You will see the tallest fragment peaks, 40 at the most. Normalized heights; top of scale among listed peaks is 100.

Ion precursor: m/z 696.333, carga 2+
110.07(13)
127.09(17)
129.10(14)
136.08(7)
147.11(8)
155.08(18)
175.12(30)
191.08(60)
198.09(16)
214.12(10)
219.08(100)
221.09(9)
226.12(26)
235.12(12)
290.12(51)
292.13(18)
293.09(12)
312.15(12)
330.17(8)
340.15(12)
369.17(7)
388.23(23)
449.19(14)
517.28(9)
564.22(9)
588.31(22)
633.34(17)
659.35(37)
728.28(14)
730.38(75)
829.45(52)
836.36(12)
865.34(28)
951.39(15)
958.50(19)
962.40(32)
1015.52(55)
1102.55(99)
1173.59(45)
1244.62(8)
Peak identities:
b2-CH4SO: 155.08
y1: 175.12
a2: 191.08
internal AAA: 214.12
b2: 219.08
b3-CH4SO: 226.12
b3: 290.12
y4: 388.23
y5: 517.28
y6: 588.31
y7: 659.35
y8: 730.38
y9: 829.45
y10: 958.50
y11: 1015.52
y12: 1102.55
y13: 1173.59
y14: 1244.62
Interpretation: M[Oxidation]AASGEVAAAEAAAR
ID confidence: 99%
Modifications: oxidation on M1; Formula: C55H94N18O22S; Monoisotopic mass: 1390.6511 Da; Bond coverage: 12 of 14; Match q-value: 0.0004; From protein: Rho-associated protein kinase let-502 (LOC118273703, A0A9R0DTQ2); Location: 775-789; Neutral mass: 1390.651 Da

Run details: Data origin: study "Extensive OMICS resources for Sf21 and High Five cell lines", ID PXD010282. The study's record names Spodoptera frugiperda and Trichoplusia ni. Conditions of this sample: strain: Sf21; material: cells; extract: tryptic peptides, high pH reversed-phase prefractionated; method: MaxQuant Andromeda peak list, HCD FTMS. The protease used was trypsin. Note that fragments of known charge are reported as if singly charged.